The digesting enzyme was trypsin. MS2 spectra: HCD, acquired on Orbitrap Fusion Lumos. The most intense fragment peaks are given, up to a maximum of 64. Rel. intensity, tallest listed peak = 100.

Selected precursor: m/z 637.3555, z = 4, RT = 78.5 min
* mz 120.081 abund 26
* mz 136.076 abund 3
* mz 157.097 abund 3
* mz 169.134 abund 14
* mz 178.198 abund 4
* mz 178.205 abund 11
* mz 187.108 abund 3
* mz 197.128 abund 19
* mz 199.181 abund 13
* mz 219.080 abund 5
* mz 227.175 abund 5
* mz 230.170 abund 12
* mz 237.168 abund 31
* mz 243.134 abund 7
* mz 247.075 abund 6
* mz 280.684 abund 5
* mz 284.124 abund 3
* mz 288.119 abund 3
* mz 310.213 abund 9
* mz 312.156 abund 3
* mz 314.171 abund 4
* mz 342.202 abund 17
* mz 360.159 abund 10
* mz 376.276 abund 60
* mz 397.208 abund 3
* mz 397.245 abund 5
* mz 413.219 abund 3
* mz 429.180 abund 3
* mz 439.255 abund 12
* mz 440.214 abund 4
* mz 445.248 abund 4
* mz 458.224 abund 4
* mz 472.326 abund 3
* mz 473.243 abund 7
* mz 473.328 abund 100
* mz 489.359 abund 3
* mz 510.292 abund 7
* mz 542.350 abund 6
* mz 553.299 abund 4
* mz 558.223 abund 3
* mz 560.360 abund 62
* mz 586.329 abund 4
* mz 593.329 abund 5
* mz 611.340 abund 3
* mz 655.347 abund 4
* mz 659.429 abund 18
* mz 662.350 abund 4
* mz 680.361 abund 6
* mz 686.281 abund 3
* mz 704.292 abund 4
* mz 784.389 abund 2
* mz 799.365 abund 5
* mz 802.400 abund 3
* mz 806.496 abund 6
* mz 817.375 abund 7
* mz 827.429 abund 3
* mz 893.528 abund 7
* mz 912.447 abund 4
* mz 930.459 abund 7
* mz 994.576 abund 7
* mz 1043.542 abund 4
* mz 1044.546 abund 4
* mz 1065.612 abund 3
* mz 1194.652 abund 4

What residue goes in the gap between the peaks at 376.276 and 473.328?
A residue mass of 97.053, that of proline (P), matches the observed gap of 97.052.

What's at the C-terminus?
K = lysine.

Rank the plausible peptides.
LIDMLSEAGLPVIEATSFVSPK[+229.1629], very strong

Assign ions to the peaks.
376.276 = y1, 473.328 = y2, 237.168 = y2²⁺, 560.360 = y3, 280.684 = y3²⁺, 659.429 = y4, 806.496 = y5, 893.528 = y6, 994.576 = y7, 1065.612 = y8, 1194.652 = y9, 227.175 = b2, 342.202 = b3, 473.243 = b4, 586.329 = b5, 802.400 = b7, 930.459 = b9, 1043.542 = b10, 542.350 = y3-H2O, 655.347 = b6-H2O, 784.389 = b7-H2O, 912.447 = b9-H2O, 199.181 = a2, 445.248 = a4, 169.134 = internal PV-CO, 187.108 = internal VS, 197.128 = internal PV, 219.080 = internal DM-CO, 243.134 = internal IE, 247.075 = internal DM, 288.119 = internal SEA, 310.213 = internal LPV, 314.171 = internal IEA, 360.159 = internal IDM, 439.255 = internal PVIE, 510.292 = internal PVIEA, 611.340 = internal PVIEAT, 120.081 = immonium F, 230.170 = whole tag, 1044.546 = b10+i